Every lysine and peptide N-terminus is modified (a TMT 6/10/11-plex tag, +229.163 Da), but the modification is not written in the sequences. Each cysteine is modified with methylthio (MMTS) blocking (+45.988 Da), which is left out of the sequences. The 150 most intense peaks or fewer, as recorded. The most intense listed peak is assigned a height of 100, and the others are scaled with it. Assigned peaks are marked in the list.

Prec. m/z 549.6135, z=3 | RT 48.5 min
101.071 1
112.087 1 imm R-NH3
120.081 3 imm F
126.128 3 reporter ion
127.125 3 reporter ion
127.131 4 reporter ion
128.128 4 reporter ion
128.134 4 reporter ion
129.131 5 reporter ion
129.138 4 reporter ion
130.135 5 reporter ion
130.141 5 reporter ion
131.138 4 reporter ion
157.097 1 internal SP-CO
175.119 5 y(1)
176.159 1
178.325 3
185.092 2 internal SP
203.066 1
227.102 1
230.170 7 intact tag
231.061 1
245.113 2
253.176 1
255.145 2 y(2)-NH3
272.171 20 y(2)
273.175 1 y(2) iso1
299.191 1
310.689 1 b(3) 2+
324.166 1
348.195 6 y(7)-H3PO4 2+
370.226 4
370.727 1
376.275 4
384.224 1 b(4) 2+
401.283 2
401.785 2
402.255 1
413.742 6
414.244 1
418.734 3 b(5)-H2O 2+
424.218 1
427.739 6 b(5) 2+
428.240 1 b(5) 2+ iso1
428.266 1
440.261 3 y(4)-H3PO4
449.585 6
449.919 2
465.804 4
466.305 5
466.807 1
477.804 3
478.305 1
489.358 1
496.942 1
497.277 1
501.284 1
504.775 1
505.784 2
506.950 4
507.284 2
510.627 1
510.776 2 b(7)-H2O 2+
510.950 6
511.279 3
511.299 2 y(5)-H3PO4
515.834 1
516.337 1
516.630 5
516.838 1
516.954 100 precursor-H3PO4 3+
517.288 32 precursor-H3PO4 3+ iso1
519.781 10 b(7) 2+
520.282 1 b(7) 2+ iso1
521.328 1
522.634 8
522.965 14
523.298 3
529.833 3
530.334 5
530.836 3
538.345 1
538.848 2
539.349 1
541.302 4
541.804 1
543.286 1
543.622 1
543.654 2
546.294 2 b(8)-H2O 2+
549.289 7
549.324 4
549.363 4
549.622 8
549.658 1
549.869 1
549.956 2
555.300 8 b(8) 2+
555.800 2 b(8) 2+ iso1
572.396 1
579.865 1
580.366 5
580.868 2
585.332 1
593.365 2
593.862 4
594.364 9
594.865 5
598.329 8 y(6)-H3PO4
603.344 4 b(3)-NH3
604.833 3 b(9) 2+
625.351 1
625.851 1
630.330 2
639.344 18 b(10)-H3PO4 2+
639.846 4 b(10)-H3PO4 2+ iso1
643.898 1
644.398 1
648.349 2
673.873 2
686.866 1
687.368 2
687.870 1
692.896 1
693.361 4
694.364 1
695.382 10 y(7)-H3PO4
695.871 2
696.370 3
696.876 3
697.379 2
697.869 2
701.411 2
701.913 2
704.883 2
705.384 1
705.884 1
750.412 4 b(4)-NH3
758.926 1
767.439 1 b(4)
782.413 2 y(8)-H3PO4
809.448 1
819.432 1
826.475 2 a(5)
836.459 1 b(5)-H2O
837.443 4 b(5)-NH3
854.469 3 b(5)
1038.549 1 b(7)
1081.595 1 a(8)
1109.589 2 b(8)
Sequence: RFSFSPSAVS[Phospho]PR
Estimated confidence: firm, 99%
Mods: phosphorylation on S10
Error: +0.4 ppm
Share of listed intensity explained: 58%
Backbone bonds with an ion: 8 of 11
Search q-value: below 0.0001
Organism: Mus musculus
Measured neutral mass: 1645.819 Da
Residues whose order the peaks leave open: R1-S3, P6-S7

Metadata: Source organism: Mus musculus. The sample: strain: C57BL/6J; material: quadriceps muscle; extract: TiO2 phosphopeptide enrichment (acetyl-lysine flow-through); sex: female; mixed groups: young, aged, aged + Corylin, pooled reference. Protease: trypsin. The instrument in this experiment was Orbitrap Fusion Lumos.